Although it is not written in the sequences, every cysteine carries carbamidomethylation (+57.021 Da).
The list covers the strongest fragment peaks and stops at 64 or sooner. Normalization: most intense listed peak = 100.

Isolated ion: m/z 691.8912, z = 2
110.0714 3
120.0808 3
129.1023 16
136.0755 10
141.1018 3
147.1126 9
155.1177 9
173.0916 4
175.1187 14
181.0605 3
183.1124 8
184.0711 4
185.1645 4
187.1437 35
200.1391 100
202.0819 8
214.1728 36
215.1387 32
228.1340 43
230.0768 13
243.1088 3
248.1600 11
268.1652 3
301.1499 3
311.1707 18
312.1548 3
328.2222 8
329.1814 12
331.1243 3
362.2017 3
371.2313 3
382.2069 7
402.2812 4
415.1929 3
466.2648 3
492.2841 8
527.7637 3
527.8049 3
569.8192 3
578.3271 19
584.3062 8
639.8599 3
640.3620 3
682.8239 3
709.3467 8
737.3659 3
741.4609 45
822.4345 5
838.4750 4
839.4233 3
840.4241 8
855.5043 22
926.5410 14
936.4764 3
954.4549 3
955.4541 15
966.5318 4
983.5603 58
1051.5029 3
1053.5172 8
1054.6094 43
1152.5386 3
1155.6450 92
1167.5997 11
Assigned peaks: 173.0916: int(TA), 175.1187: y1, 187.1437: int(IT-CO), 200.1391: a2, 215.1387: int(IT), 228.1340: b2, 243.1088: int(GAN), 301.1499: int(TAGA), 311.1707: b3-H2O, 312.1548: b3-NH3, 329.1814: b3, 371.2313: y6^2, 382.2069: b4-H2O, 402.2812: y3, 492.2841: y9^2, 527.8049: y10^2, 569.8192: y11-NH3^2, 578.3271: y11^2, 741.4609: y6, 838.4750: y7-NH3, 855.5043: y7, 926.5410: y8, 966.5318: y9-NH3, 983.5603: y9, 1155.6450: y11
Proposed peptides:
1) NITAGANPIEVKR (prob. 99%)
Modifications: none
Elemental formula: C59H103N19O19
Mass error: +0.1 ppm
Backbone bonds with an ion: 8 of 12
Order taken from the database: N1-I2, P8-E10, V11-K12

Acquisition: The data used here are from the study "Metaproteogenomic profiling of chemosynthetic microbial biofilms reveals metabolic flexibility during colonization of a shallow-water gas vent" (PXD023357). Conditions of this sample: organism: microbial mat metagenome (Epsilon- and Gammaproteobacteria); material: filamentous microbial biofilm; setting: shallow-water marine gas vent, about 3 m depth; extract: total protein, Laemmli buffer and urea, in-gel trypsin digest; method: label-free nanoLC-MS/MS, C18, Q Exactive HF, data-dependent acquisition. Digestion of the proteins employed trypsin.